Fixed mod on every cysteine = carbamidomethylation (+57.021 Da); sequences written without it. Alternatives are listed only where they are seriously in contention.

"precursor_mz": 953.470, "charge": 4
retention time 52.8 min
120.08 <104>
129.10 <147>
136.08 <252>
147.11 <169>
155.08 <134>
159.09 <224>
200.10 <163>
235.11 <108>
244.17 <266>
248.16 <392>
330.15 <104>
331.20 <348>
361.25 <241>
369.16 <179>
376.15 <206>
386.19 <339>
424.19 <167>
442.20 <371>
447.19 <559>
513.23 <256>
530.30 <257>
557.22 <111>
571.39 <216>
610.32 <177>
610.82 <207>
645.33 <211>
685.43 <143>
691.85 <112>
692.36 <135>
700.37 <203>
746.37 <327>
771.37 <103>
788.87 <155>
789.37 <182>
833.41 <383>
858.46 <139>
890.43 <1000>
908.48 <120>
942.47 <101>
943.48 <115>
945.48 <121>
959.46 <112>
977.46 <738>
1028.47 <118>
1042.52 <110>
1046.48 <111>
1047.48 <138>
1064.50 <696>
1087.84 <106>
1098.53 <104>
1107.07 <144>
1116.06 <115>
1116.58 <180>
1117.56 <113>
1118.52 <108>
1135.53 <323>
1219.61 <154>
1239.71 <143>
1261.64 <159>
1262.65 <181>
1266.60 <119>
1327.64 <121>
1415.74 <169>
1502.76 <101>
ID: [Acetyl]-LLAAQHRQAWMGPICQLAFPGTGEASSGSTDAQSPK (fairly high, 90%)
Modified residues: acetylation on the N-terminus
Elemental formula: C164H256N48O53S2
Calculated monoisotopic mass: 3809.8254 Da
Protein: Docking protein 3 (DOK3, Q7L591)
Protein positions: 161-196
Observed mass: 3809.851 Da
Residues the ladder does not order: L1-F19, P20-E24, A32-Q33
Matched peaks: y9 (890.43) | y10 (977.46) | y11 (1064.50) | y8 (833.41) | internal PGTGE (442.20) | y3 (331.20) | internal QAW (386.19) | y7 (746.37) | y12 (1135.53) | y2 (244.17) | y5 (530.30) | internal PGTGEA (513.23) | imm W (159.09) | y6 (645.33) | y17++ iso1 (789.37) | y1 (147.11) | internal AQ (200.10) | y17++ (788.87) | y1-H2O (129.10) | y11-NH3 (1047.48) | internal GP (155.08) | b26+++ (945.48) | b16-H2O++ (943.48) | y10-H2O (959.46) | y11-H2O (1046.48) | y12-NH3 (1118.52) | imm F (120.08)

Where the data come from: Sample source (organism): Homo sapiens. Peptides were fragmented with HCD.